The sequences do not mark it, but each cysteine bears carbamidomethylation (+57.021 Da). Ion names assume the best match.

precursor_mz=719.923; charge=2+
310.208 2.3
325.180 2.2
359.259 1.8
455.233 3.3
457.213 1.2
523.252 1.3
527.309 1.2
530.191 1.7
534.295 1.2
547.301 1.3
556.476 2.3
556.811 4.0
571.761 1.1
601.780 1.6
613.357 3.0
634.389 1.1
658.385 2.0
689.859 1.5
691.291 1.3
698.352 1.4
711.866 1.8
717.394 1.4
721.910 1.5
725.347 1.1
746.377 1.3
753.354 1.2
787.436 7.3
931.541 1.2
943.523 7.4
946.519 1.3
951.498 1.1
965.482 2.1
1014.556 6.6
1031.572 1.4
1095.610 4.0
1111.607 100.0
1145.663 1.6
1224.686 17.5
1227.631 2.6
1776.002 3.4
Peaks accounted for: 359.259 y3; 658.385 y6; 787.436 y7; 943.523 y9; 1014.556 y10; 1111.607 y11; 1224.686 y12; 527.309 y5-NH3; 547.301 y11-H2O^2; 310.208 b3-H2O; 634.389 b7-H2O
Proposed peptide: ITIPAGVENGQVIK
Confidence in the match: confident, 99%
Other possibilities: none close
Calculated mass: 1437.8191 Da; Share of listed intensity explained: 73%; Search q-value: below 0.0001; Stretches of unproven order: I1-T2, G6-V7, N9-Q11, V12-K14

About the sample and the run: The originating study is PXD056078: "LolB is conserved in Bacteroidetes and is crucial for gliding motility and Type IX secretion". Source organism: Flavobacterium johnsoniae. Proteins were subjected to digestion with trypsin. The mass spectrometer was timsTOF Pro.